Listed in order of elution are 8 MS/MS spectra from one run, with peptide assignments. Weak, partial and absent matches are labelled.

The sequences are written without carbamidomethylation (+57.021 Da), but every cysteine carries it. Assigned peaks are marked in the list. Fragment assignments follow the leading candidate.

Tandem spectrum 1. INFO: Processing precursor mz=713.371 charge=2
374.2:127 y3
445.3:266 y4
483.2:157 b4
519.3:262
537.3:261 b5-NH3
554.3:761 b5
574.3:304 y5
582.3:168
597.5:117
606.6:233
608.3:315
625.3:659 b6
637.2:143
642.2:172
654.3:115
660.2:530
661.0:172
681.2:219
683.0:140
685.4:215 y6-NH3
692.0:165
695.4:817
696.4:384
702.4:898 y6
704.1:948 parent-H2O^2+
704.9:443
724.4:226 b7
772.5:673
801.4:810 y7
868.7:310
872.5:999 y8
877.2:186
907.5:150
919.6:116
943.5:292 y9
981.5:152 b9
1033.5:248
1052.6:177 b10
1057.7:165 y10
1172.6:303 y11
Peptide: (+26)-LNDNAAVQEAVQK
ID confidence: 80%
Not ruled out: other, probability 20%
Neutral mass: 1424.727 Da

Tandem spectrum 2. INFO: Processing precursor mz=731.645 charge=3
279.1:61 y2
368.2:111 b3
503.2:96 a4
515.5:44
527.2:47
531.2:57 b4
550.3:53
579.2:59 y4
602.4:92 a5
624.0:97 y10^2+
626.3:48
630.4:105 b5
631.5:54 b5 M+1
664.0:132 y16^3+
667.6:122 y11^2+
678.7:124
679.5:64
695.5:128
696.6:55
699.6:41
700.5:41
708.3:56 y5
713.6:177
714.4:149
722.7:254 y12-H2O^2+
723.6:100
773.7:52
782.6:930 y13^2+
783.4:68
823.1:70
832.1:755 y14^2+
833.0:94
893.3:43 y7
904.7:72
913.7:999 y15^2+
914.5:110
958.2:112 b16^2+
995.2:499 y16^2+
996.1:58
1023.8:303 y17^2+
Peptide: FGYYVTESSEHNAEYHPY
ID confidence: 99%
Modified residues: none | Chemical formula: C101H129N23O33 | Neutral mass: 2191.913 Da | Order not shown by the fragments: T6-E7, S9-H11, N12-A13, Y15-H16, P17-Y18

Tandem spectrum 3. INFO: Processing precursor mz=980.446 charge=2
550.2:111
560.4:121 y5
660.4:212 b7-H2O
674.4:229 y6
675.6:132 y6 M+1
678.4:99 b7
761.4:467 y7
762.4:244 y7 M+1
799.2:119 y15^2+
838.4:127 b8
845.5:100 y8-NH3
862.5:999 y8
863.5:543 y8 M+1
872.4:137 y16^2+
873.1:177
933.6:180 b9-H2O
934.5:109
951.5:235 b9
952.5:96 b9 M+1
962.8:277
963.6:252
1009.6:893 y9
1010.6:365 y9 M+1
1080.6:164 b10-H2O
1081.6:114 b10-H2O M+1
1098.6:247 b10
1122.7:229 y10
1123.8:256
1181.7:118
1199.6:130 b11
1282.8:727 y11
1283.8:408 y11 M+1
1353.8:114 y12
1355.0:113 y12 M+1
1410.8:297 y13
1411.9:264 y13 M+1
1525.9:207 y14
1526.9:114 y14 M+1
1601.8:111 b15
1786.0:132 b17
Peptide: SEFAN(deam)GACLFTSNSNAIR
ID confidence: 98%
Modified residues: deamidation on N5 | Chemical formula: C82H126N24O30S | Neutral mass: 1958.877 Da | Order not shown by the fragments: S1-E2, S14-N15, A16-I17

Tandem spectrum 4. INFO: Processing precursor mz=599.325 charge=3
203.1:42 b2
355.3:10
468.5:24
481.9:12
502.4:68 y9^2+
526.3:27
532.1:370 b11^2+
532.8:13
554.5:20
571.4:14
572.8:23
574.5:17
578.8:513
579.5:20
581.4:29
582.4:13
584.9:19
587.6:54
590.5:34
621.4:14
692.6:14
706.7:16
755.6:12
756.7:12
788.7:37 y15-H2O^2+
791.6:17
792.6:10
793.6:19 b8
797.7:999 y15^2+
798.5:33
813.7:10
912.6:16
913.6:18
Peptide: TTPIHVGSPN(deam)GILDFVK
ID confidence: 90%
Modified residues: deamidation on N10 | Chemical formula: C82H130N20O25 | Neutral mass: 1794.953 Da | Order not shown by the fragments: P3-S8, P9-G11, I12-K17

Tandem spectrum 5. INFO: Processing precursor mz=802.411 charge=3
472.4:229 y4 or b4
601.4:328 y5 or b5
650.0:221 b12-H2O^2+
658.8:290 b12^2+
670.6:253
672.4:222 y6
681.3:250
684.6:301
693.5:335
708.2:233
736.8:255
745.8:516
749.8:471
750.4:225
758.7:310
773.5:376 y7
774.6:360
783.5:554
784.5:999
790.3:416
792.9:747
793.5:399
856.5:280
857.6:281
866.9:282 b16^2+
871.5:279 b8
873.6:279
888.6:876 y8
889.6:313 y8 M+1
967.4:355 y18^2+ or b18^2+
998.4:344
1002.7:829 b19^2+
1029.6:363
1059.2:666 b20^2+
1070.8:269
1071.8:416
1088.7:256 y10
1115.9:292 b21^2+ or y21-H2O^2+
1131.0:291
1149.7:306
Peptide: RESVENGVACLTSLDTAEAILR selected as M+1
ID confidence: 99%
Modified residues: only the fixed ones | Chemical formula: C99H170N30O37S | Neutral mass: 2404.211 Da (M+1 peak) | Order not shown by the fragments: R1-V8, A9-T12, S13-L14, A17-A19, L21-R22

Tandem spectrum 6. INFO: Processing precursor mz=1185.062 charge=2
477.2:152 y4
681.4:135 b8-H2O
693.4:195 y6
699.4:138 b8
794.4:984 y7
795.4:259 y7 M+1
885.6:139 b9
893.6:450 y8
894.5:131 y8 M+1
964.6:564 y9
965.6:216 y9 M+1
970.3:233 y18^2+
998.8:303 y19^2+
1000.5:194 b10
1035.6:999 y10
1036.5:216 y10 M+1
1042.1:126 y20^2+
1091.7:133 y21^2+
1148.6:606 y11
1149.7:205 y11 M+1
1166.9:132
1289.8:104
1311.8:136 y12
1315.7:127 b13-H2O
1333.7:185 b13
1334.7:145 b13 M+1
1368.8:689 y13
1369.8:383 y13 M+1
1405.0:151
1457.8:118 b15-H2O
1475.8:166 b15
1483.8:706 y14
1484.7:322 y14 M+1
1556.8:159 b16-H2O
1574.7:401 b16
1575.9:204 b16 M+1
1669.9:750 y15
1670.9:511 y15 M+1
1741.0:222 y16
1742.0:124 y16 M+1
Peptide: GEVSGPTAWDGYIAAVTTDACVK selected as M+1
ID confidence: 99%
Modified residues: only the fixed ones | Chemical formula: C103H158N26O36S | Neutral mass: 2368.109 Da (M+1 peak) | Order not shown by the fragments: G1-E2, P6-T7, T18-D19, A20-K23

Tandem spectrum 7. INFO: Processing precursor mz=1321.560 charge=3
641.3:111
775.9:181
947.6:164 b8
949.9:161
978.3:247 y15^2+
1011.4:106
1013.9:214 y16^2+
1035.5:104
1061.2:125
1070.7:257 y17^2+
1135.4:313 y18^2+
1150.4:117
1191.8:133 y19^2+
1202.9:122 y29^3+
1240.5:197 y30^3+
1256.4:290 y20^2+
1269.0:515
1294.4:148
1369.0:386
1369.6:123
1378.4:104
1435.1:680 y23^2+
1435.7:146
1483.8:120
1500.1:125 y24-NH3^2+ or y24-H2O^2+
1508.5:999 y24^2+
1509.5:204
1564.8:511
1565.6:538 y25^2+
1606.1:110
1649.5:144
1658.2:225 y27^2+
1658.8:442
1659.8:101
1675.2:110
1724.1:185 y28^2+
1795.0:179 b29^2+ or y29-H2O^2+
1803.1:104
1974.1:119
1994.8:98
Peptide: ENLCMGEIFDQNEIENACIMSQCHEFICN(deam)LDK
ID confidence: 40%
Not ruled out: ENLCMGEIFDQNEIEN(deam)ACIMSQCHEFICNLDK, probability 20%; ENLCMGEIFDQNEIENACIMSQCHEFICNLDK selected as M+1, probability 15%; ENLCMGEIFDQNEIENACIMSQ(deam)CHEFICNLDK, probability 10%; other, probability 15%
The extra dalton could be deamidation or an isotope peak.
Neutral mass: 3961.658 Da

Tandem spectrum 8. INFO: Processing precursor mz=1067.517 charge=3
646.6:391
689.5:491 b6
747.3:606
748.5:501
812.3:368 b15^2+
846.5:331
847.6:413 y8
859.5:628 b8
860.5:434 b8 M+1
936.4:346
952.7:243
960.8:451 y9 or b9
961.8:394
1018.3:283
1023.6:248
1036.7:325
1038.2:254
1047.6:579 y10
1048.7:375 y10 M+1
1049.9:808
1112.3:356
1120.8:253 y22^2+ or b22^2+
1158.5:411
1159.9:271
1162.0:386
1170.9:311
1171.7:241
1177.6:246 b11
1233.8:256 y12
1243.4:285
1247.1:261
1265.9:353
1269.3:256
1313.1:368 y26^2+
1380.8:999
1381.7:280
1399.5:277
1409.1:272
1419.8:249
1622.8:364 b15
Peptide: FLEADIGITGCNFAIADTGSVSLVTNEGN(deam)GR selected as M+1
ID confidence: 65%
Not ruled out: FLEADIGITGCNFAIADTGSVSLVTN(deam)EGNGR selected as M+1, probability 25%
Neutral mass: 3199.529 Da (M+1 peak)

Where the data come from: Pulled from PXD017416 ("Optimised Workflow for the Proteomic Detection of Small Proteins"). In terms of species, the sample is from Bacillus subtilis subsp. subtilis str. 168. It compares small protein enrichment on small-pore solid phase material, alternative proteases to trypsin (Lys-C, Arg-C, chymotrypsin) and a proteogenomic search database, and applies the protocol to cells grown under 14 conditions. Experimental condition: strain: 168 trp+; material: cells; extract: trypsin digest; method: LTQ Orbitrap Elite, CID. The peptides come from proteins digested with trypsin. Peptide fragmentation: CID. The fragment scans are low resolution (about ±0.5 m/z).